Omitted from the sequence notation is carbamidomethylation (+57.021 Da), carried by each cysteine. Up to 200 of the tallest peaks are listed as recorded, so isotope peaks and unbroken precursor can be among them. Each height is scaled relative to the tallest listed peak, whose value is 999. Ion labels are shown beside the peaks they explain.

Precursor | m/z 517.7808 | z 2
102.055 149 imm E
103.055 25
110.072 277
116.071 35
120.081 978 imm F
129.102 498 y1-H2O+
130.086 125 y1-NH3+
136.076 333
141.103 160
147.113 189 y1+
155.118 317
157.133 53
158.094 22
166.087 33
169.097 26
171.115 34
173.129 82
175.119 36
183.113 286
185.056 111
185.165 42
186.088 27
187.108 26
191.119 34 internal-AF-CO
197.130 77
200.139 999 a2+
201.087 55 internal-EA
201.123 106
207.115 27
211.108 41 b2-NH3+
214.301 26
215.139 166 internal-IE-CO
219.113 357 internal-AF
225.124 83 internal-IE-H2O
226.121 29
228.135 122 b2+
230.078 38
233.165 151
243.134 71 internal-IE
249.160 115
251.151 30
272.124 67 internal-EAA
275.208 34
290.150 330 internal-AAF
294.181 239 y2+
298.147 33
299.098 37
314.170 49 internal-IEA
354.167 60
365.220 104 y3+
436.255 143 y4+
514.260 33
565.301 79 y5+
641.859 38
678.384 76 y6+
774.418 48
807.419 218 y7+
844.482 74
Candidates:
1. NIEIEAAFK (almost certain, 99%)
Mods: none
Theoretical neutral mass: 1033.5444 Da
Precursor error: +2.5 ppm
Bond coverage: 7 of 8
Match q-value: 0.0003
Protein match: Aminotransferase (TPE_2048, S5ZPH2)
Position in protein: 284-292
Stretches of unproven order: N1-I2

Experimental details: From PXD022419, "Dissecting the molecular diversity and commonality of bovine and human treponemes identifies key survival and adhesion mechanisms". Experimental condition: organism: Treponema pedis; material: cell pellet. Digestion enzyme: trypsin. Instrument | Q Exactive.